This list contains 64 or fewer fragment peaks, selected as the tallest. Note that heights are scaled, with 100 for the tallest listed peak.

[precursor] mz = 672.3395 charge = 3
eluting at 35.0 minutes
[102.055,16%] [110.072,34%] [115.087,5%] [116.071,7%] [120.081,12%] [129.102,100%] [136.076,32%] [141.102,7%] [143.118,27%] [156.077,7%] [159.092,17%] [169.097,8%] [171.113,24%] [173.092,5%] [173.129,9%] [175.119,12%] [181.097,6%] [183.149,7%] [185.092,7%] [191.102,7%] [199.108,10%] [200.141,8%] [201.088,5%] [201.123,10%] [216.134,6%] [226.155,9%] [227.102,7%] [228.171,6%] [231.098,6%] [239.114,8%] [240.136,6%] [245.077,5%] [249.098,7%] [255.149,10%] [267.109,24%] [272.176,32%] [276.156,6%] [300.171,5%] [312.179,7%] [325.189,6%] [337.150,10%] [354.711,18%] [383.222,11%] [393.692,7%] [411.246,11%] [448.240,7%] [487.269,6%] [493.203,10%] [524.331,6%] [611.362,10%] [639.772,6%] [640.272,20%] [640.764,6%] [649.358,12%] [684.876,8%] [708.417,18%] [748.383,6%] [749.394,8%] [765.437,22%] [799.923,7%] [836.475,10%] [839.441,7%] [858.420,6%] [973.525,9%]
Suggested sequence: WISKQEYDEAGPSIVHR [0.99]
Matched intensity: 35% | Bond coverage: 9 of 16 | From protein: Skeletal muscle alpha-actin (Q6TKP3) | Observed mass: 2013.997 Da | Order not fixed by the main ion series: W1-I2, S3-E9
Labelled peaks: 110.072 = imm. H; 272.176 = a_2; 136.076 = imm. Y; 765.437 = y_7; 708.417 = y_6; 354.711 = y_6^2; 159.092 = imm. W; 102.055 = imm. E; 175.119 = y_1; 383.222 = y_7^2; 411.246 = y_3; 611.362 = y_5; 836.475 = y_8; 312.179 = y_2; 524.331 = y_4; 858.420 = y_15^2; 300.171 = b_2

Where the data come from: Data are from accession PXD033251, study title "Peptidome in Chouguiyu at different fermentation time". The biological source of the sample is Siniperca chuatsi. The study profiles the peptidome of Chouguiyu, a traditional fermented mandarin fish, after 0, 4 and 8 days of fermentation, with three samples per time point. It aims to identify ACE inhibitory peptides, their precursor proteins, and the microbes whose proteases may form them. Fish homogenised in 0.01 M HCl, ethanol precipitation of protein, desalting, lyophilisation, Oasis HLB and MCX cleanup; Easy-nLC 1200 C18 90 min gradient, Q Exactive HF-X positive mode, m/z 350-1500, data-dependent top-20 MS/MS. Sample conditions: material: fermented fish (Chouguiyu); treatment: spontaneous fermentation; time: 8 days fermentation; extract: peptide extract (0.01 M HCl, ethanol deproteinised). The samples were not digested with a protease. Fragmentation technique: HCD.